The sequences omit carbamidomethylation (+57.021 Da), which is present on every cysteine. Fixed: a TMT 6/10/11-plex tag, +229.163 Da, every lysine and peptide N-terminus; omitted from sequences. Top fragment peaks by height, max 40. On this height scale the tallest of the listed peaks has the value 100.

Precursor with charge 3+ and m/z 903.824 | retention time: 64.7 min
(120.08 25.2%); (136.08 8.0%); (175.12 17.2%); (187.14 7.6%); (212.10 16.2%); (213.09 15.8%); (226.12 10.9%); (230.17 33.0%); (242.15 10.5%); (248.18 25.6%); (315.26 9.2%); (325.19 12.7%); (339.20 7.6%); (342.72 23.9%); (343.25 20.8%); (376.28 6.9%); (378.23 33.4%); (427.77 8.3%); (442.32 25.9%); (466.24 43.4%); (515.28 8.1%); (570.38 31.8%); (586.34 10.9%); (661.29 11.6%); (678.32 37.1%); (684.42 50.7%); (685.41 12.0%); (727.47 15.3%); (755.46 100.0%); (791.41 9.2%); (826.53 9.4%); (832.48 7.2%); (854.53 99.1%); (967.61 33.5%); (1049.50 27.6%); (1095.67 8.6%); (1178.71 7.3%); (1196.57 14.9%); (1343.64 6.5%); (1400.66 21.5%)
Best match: IVQNAVIQTIGFFGSNLPDYQR
Conf.: 0.99
Calculated monoisotopic mass: 2708.4489 Da; Share of listed intensity explained: 80%; Bonds covered: 16 of 21; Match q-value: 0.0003; From protein: EFR3 homolog A (Efr3a, A0ABK0LXL3); Protein's organism: Rattus norvegicus; Neutral mass: 2708.450 Da; Residues the ladder does not order: T9-I10, G14-N16, P18-D19, Y20-Q21
Identified fragments:
(120.08 25.2%) imm. F; (136.08 8.0%) imm. Y; (175.12 17.2%) y1; (187.14 7.6%) n/a; (212.10 16.2%) n/a; (213.09 15.8%) internal PD; (226.12 10.9%) n/a; (230.17 33.0%) whole tag; (242.15 10.5%) internal IQ; (248.18 25.6%) n/a; (315.26 9.2%) a1; (325.19 12.7%) internal NLP; (339.20 7.6%) n/a; (342.72 23.9%) n/a; (343.25 20.8%) b1; (376.28 6.9%) n/a; (378.23 33.4%) n/a; (427.77 8.3%) n/a; (442.32 25.9%) b2; (466.24 43.4%) y3; (515.28 8.1%) n/a; (570.38 31.8%) b3; (586.34 10.9%) n/a; (661.29 11.6%) y5-NH3; (678.32 37.1%) y5; (684.42 50.7%) b4; (685.41 12.0%) n/a; (727.47 15.3%) a5; (755.46 100.0%) b5; (791.41 9.2%) y6; (826.53 9.4%) a6; (832.48 7.2%) n/a; (854.53 99.1%) b6; (967.61 33.5%) b7; (1049.50 27.6%) y9; (1095.67 8.6%) b8; (1178.71 7.3%) b9-H2O; (1196.57 14.9%) y10; (1343.64 6.5%) y11; (1400.66 21.5%) y12

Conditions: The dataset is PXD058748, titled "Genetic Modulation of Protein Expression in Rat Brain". The sample originates from Rattus norvegicus. Sample details: material: whole brain. Digest: trypsin. Acquired on Orbitrap Fusion with HCD.